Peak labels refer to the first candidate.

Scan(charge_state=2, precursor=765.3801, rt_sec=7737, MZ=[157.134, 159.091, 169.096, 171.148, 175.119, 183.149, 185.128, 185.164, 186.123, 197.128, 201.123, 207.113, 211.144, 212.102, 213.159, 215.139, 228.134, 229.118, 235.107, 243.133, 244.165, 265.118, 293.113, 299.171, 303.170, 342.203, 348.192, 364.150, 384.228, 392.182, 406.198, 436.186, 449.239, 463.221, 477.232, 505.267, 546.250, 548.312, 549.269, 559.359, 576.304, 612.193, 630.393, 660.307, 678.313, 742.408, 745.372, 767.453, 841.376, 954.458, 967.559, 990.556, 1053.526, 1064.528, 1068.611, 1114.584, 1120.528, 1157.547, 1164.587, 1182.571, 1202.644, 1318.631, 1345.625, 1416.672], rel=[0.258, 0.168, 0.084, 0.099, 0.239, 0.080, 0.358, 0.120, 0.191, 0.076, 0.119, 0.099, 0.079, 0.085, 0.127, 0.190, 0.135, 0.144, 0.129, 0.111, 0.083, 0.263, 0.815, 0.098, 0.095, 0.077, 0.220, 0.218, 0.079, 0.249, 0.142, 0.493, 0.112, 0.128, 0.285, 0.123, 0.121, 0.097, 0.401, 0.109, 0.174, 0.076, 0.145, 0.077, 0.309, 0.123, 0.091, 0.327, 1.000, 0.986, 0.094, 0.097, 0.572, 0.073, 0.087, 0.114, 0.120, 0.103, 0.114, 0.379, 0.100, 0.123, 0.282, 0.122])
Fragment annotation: y3 +C[Carbamidomethyl]EK = 436.186, y4 +L = 549.269, y5 +E = 678.313, y6 +Y = 841.376, y7 +I = 954.458, y8 +V = 1053.526, y9 +E = 1182.571, y10 +Y = 1345.625, y11 +A = 1416.672, b2 +LA = 185.128, b3 +Y = 348.192, b4 +E = 477.232, b5 +V = 576.304, y5-H2O = 660.307, a2 = 157.134, a4 = 449.239, int VI-CO = 185.164, int EV-CO = 201.123, int AY-CO = 207.113, int VI = 213.159, int EL-CO = 215.139, int EV = 229.118, int AY = 235.107, int EL = 243.133, int YE-CO = 265.118, int YE = 293.113, int EVI = 342.203, int AYE = 364.150, int YEV = 392.182, int IYE = 406.198, int AYEV = 463.221, int YEVI = 505.267
Possible identities:
1. LAYEVIYELC[Carbamidomethyl]EK (99%)
PTMs: carbamidomethylation on C10; Chemical formula: C70H108N14O22S; Monoisotopic mass: 1528.7483 Da; Precursor error: -1.8 ppm; Matched intensity: 71%; From protein: Glutamate synthase [NADPH] large chain (gltB, O67512); Species: Aquifex aeolicus; Specificity: one end was not made by the enzyme; Residues whose order the peaks leave open: C10-K12

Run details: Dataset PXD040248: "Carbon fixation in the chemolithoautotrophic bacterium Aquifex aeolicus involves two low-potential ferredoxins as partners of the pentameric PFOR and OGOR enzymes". The sample was sourced from Aquifex aeolicus. Conditions of this sample: strain: VF5; material: cells; medium: SME mineral medium with thiosulfate under H2/CO2; time: late exponential phase; extract: total protein extract (5% SDS), S-Trap digestion. Protease for the digest: trypsin. Acquisition details: instrument Q Exactive, fragmentation HCD.